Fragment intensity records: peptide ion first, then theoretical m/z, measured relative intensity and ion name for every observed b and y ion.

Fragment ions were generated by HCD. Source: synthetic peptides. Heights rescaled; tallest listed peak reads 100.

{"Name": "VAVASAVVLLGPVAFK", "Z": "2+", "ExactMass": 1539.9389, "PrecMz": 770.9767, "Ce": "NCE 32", "peakList": [[147.113, 7, "y1"], [171.113, 74, "b2"], [270.181, 60, "b3"], [294.181, 16, "y2"], [341.218, 25, "b4"], [365.218, 22, "y3"], [428.250, 23, "b5"], [499.287, 28, "b6"], [561.340, 34, "y5"], [598.356, 14, "b7"], [618.361, 91, "y6"], [731.445, 51, "y7"], [844.529, 57, "y8"], [943.598, 100, "y9"], [1042.666, 74, "y10"], [1113.703, 49, "y11"], [1200.735, 58, "y12"], [1271.772, 40, "y13"], [1370.841, 9, "y14"]]}

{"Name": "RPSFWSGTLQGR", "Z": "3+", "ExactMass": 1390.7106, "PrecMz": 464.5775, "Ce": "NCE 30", "peakList": [[175.119, 32, "y1"], [232.140, 22, "y2"], [237.145, 4, "y4^2"], [254.161, 10, "b2"], [337.674, 4, "b5^2"], [341.193, 16, "b3"], [360.199, 75, "y3"], [381.190, 3, "b6^2"], [473.283, 64, "y4"], [488.262, 100, "b4"], [574.331, 34, "y5"], [631.352, 87, "y6"], [674.341, 40, "b5"], [718.384, 58, "y7"], [761.373, 22, "b6"], [818.394, 19, "b7"], [919.442, 14, "b8"]]}

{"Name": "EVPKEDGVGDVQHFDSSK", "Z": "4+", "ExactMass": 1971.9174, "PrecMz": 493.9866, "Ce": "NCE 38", "peakList": [[147.113, 55, "y1"], [229.118, 15, "b2"], [234.145, 34, "y2"], [321.177, 75, "y3"], [360.669, 25, "y6^2"], [424.698, 4, "y7^2"], [436.204, 47, "y4"], [474.233, 20, "y8^2"], [531.746, 13, "y9^2"], [549.925, 3, "y15^3"], [560.257, 49, "y10^2"], [582.276, 7, "y16^3"], [583.272, 88, "y5"], [609.791, 3, "y11^2"], [627.304, 12, "b12^2"], [638.302, 7, "y12^2"], [720.331, 100, "y6"], [755.357, 4, "b7"], [760.337, 4, "y14^2"], [824.384, 3, "y15^2"], [848.390, 20, "y7"], [947.458, 11, "y8"], [1026.474, 3, "b10"], [1119.506, 32, "y10"], [1275.596, 3, "y12"]]}

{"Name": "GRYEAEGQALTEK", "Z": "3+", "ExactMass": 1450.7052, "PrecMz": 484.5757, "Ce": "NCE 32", "peakList": [[147.113, 67, "y1"], [214.130, 12, "b2"], [245.647, 3, "y4^2"], [253.622, 4, "b4^2"], [276.155, 24, "y2"], [289.140, 7, "b5^2"], [353.661, 5, "b6^2"], [377.203, 83, "y3"], [382.172, 7, "b7^2"], [446.201, 2, "b8^2"], [481.720, 4, "b9^2"], [490.287, 46, "y4"], [506.236, 81, "b4"], [561.324, 100, "y5"], [577.273, 98, "b5"], [689.383, 10, "y6"], [706.315, 69, "b6"], [746.404, 42, "y7"], [763.337, 29, "b7"], [875.447, 4, "y8"], [891.396, 13, "b8"], [962.433, 5, "b9"]]}

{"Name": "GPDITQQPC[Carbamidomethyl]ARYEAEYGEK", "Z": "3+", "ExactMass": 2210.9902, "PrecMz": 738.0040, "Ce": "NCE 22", "peakList": [[270.108, 17, "b3"], [383.193, 17, "b4"], [484.240, 6, "b5"], [736.827, 56, "y12^2"], [740.357, 6, "b7"], [800.857, 22, "y13^2"], [864.886, 39, "y14^2"], [915.410, 100, "y15^2"], [971.952, 17, "y16^2"], [1029.465, 17, "y17^2"]]}

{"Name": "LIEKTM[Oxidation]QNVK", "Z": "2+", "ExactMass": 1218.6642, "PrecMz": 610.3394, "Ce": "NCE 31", "peakList": [[147.113, 59, "y1"], [227.175, 58, "b2"], [246.181, 11, "y2"], [356.218, 13, "b3"], [360.224, 11, "y3"], [432.734, 25, "y7^2"], [497.255, 65, "y8^2"], [553.797, 57, "y9^2"], [736.366, 56, "y6"], [864.461, 42, "y7"], [974.498, 18, "b8"], [993.503, 100, "y8"], [1073.566, 12, "b9"]]}

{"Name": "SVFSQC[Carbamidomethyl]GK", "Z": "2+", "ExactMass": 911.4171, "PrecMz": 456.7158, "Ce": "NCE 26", "peakList": [[187.108, 28, "b2"], [204.134, 1, "y2"], [334.176, 2, "b3"], [363.666, 22, "y6^2"], [364.165, 11, "y3"], [492.223, 6, "y4"], [579.255, 26, "y5"], [709.297, 2, "b6"], [726.324, 100, "y6"]]}

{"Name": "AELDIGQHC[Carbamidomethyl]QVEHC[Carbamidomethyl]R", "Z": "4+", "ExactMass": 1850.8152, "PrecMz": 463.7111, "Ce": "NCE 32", "peakList": [[175.119, 8, "y1"], [201.087, 41, "b2"], [236.608, 8, "y3^2"], [301.129, 2, "y4^2"], [335.150, 14, "y2"], [375.827, 4, "y8^3"], [429.198, 2, "b4"], [437.521, 12, "y10^3"], [472.209, 32, "y3"], [475.215, 19, "y11^3"], [494.708, 11, "y7^2"], [513.558, 3, "y12^3"], [551.252, 7, "y13^3"], [563.237, 56, "y8^2"], [601.251, 33, "y4"], [627.267, 4, "y9^2"], [655.777, 100, "y10^2"], [700.320, 17, "y5"], [712.320, 46, "y11^2"], [769.833, 56, "y12^2"], [828.378, 16, "y6"], [839.359, 5, "b14^2"], [988.409, 28, "y7"], [1125.468, 9, "y8"]]}

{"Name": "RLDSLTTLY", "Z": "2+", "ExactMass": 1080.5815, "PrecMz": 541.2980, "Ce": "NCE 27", "peakList": [[182.081, 54, "y1"], [295.165, 22, "y2"], [385.219, 45, "b3"], [394.219, 3, "b7^2"], [396.213, 3, "y3"], [450.761, 2, "b8^2"], [472.251, 2, "b4"], [497.261, 1, "y4"], [585.336, 11, "b5"], [686.383, 17, "b6"], [787.431, 100, "b7"], [900.515, 80, "b8"]]}

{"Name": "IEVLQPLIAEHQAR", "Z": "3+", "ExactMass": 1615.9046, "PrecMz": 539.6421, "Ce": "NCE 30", "peakList": [[175.119, 2, "y1"], [243.134, 80, "b2"], [246.156, 2, "y2"], [256.140, 1, "y4^2"], [342.202, 24, "b3"], [356.180, 4, "y6^2"], [374.215, 4, "y3"], [412.722, 9, "y7^2"], [455.286, 3, "b4"], [469.264, 4, "y8^2"], [511.274, 11, "y4"], [517.791, 100, "y9^2"], [581.820, 8, "y10^2"], [583.345, 3, "b5"], [638.362, 11, "y11^2"], [640.316, 11, "y5"], [680.398, 2, "b6"], [687.896, 17, "y12^2"], [711.353, 32, "y6"], [752.418, 7, "y13^2"], [824.437, 18, "y7"], [937.521, 6, "y8"], [1034.574, 59, "y9"], [1162.633, 3, "y10"]]}

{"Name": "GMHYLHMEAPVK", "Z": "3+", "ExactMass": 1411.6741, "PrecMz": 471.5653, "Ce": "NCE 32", "peakList": [[147.113, 57, "y1"], [189.069, 4, "b2"], [246.181, 7, "y2"], [326.128, 25, "b3"], [337.681, 3, "y6^2"], [343.234, 38, "y3"], [370.171, 41, "b6^2"], [406.210, 20, "y7^2"], [414.271, 25, "y4"], [435.691, 17, "b7^2"], [462.752, 6, "y8^2"], [489.191, 14, "b4"], [500.212, 57, "b8^2"], [535.731, 100, "b9^2"], [543.314, 23, "y5"], [544.284, 16, "y9^2"], [584.257, 18, "b10^2"], [602.276, 14, "b5"], [612.813, 30, "y10^2"], [633.792, 1, "b11^2"], [674.354, 31, "y6"], [739.334, 17, "b6"], [811.413, 11, "y7"], [870.375, 3, "b7"], [924.497, 9, "y8"], [999.418, 5, "b8"], [1070.455, 18, "b9"], [1087.560, 4, "y9"]]}

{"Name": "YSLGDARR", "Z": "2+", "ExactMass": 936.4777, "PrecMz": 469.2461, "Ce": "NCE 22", "peakList": [[175.119, 41, "y1"], [251.103, 41, "b2"], [259.146, 3, "y4^2"], [287.656, 8, "y5^2"], [331.220, 2, "y2"], [344.198, 49, "y6^2"], [387.714, 44, "y7^2"], [402.257, 100, "y3"], [421.208, 2, "b4"], [517.284, 10, "y4"], [536.235, 64, "b5"], [574.306, 26, "y5"], [687.390, 16, "y6"], [763.373, 26, "b7"], [774.422, 6, "y7"]]}